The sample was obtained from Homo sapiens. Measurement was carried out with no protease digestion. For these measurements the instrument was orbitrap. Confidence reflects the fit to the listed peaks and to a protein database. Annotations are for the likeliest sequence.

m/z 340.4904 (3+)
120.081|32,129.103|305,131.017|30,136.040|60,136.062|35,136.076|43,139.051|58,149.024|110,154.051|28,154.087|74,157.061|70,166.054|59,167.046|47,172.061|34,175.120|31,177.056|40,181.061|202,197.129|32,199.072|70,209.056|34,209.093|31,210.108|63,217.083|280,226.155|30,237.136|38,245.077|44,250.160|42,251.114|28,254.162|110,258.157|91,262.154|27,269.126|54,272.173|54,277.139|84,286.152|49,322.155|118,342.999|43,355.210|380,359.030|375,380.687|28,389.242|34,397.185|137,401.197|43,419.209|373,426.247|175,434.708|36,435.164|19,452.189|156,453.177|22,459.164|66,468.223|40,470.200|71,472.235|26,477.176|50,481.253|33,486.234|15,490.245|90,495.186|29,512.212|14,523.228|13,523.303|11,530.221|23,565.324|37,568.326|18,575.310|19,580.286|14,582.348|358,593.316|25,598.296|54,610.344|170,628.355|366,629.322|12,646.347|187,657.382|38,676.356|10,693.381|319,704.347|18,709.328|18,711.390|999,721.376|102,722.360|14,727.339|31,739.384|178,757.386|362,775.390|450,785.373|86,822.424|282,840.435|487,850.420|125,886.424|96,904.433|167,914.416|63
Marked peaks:
711.390,y6-CH4SO
840.435,y7-CH4SO
775.390,y6
355.210,y3-CH4SO
419.209,y3
757.386,y6-H2O
582.348,y5-CH4SO
217.083,a2
646.347,y5
426.247,y4-CH4SO
904.433,y7
322.155,y2
886.424,y7-H2O
258.157,y2-CH4SO
490.245,y4
210.108,y3 2+
166.054,y1
245.077,b2
401.197,y3-H2O
472.235,y4-H2O
530.221,b4
486.234,internal EERA
512.212,b4-H2O
629.322,y5-NH3
Plausible peptides:
1. DEERAPRM(+15.99) (prob. 0.99)
PTMs: oxidation on M8 | Molecular formula: C39H66N14O16S | Precursor error: -0.8 ppm | Matched intensity: 49% | Backbone bonds with an ion: 7 of 7 | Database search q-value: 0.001 | Protein's organism: Homo sapiens | Order taken from the database: none